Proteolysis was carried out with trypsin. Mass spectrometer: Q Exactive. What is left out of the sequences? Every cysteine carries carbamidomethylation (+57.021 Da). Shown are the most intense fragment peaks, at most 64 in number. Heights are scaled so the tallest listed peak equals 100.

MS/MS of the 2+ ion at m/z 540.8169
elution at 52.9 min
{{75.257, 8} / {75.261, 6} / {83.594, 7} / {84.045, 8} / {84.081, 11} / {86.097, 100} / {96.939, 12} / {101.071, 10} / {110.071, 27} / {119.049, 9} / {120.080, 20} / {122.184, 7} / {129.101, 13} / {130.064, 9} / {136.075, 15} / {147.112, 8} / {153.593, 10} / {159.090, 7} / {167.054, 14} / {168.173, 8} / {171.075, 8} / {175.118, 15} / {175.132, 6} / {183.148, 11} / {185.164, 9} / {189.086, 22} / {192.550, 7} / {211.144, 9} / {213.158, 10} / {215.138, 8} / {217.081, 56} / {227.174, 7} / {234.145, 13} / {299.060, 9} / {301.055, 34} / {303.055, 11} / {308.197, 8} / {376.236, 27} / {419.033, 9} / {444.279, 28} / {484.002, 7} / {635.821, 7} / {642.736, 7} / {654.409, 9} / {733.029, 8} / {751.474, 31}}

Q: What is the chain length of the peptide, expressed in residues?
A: Length: 10 residues.

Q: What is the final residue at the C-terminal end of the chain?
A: K = lysine.

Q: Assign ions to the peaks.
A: 147.11 -> y1 +K; 234.15 -> y2 +S; 444.28 -> y4 +PL; 654.41 -> y6 +PI; 751.47 -> y7 +P; 376.24 -> y7²⁺; 217.08 -> b2 +SE; 129.10 -> y1-H2O; 189.09 -> a2; 183.15 -> int. LP-CO; 211.14 -> int. LP; 308.20 -> int. LPP; 84.05 -> imm E-H2O; 84.08 -> imm K-NH3; 86.10 -> imm L/I

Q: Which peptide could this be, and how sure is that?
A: SELPPIPLSK, confident

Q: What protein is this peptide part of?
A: Uncharacterized protein (NITMOv2_0519, A0A0K2G7Q4), residues 44 to 53.

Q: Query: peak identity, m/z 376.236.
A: The ion observed at m/z 376.236 is y7²⁺. It represents the last 7 residues (PPIPLSK), charge 2+.

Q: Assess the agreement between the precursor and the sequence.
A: Calculated m/z 540.8186 implies an error of -3.2 ppm.